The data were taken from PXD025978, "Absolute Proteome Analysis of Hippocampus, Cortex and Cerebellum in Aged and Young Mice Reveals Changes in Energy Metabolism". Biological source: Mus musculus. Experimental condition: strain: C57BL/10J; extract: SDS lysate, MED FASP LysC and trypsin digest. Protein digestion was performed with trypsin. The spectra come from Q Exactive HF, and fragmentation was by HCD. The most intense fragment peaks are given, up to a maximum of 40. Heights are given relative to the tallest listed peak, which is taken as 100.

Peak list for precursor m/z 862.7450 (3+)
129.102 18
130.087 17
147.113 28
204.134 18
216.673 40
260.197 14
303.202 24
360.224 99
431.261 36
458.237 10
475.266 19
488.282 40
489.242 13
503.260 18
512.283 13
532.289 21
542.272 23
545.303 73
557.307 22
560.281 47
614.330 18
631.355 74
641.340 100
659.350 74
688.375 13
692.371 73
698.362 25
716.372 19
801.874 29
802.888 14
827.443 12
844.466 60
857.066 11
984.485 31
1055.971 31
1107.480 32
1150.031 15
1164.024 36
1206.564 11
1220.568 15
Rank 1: TRLQN[Deamidated]QQNGQRMYASMSDCLIK (prob. 40%); TRLQNQQN[Deamidated]GQRMYASMSDCLIK (prob. 40%); none of these (prob. 20%)
These differ only in where the modification sits.
Precursor neutral mass: 2585.213 Da
Assigned peaks (top candidate): {"y1-H2O": 129.102, "y1-NH3": 130.087, "y1": 147.113, "y2": 260.197, "b5": 614.330, "y14++": 801.874, "parent-NH3+++": 857.066, "b8": 984.485, "b18++": 1055.971, "b19++": 1107.480, "b20++": 1164.024, "b21++": 1220.568}